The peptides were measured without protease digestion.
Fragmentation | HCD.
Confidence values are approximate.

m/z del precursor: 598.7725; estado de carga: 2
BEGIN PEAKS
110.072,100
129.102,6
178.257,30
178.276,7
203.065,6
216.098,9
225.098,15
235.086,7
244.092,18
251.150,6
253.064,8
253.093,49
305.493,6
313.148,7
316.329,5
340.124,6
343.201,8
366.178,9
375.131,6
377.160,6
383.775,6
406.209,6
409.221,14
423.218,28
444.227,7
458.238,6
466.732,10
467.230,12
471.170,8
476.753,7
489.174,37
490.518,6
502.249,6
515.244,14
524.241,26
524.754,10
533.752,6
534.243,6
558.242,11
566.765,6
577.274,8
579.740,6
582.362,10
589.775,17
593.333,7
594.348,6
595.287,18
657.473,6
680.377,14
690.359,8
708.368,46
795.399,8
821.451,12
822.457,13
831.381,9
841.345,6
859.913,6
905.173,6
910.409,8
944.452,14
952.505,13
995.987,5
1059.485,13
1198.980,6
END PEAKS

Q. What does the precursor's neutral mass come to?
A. A neutral mass of 1195.530 Da follows from (m/z − 1.00728) × 2.

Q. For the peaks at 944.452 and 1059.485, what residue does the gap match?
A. Difference 115.033, in line with aspartate (D) (residue mass 115.027).

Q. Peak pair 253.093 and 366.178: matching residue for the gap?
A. Gap 113.085: leucine or isoleucine (L/I), residue mass 113.084.

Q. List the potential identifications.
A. HDLTQIHSDM, probability 99%

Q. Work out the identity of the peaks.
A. 110.072: immonium H, 203.065: int SD, 225.098: a2, 235.086: b2-H2O, 251.150: int IH, 253.093: b2, 340.124: int HSD, 366.178: b3, 423.218: b7²⁺, 466.732: b8²⁺, 467.230: b4, 471.170: y4-H2O, 489.174: y4, 515.244: b9-H2O²⁺, 524.241: b9²⁺, 577.274: b5-H2O, 589.775: precursor-H2O²⁺, 595.287: b5, 680.377: a6, 690.359: b6-H2O, 708.368: b6, 831.381: y7, 944.452: y8, 1059.485: y9

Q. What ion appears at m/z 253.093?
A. Ion b2 is the peak at m/z 253.093: the first 2 residues (HD), charge 1+.

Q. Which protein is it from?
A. Proteasome activator complex subunit 3 (PSME3, P61289), residues 53 to 62.

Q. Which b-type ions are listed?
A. b2, b3, b4, b5, b6, b7, b8 and b9.